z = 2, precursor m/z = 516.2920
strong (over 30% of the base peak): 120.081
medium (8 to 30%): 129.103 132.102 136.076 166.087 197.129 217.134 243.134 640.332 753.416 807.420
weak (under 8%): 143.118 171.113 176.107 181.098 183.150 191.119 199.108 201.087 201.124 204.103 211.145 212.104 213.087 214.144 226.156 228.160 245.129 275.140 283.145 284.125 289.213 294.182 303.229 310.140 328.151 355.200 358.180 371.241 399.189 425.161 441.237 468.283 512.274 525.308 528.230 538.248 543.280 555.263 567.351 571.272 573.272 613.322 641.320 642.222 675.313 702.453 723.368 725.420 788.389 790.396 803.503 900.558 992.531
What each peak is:
immonium F 120.081
y1 166.087
a2 183.150
b2 211.145
internal PKE 355.200
b4 468.283
internal PKEVA 525.308
b5 567.351
internal PKEVAD 640.332
a7 725.420
b7 753.416
Hits:
  IPKEVADIF	80%

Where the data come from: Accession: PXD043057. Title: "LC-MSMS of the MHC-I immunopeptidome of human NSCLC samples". The sample was taken from Homo sapiens. Sample conditions: material: lung tumor tissue; clinical group: non-small cell lung carcinoma; extract: MHC class I immunoprecipitation (W6/32), eluted peptides. Peptides analyzed as is, no protease digest. The data come from orbitrap.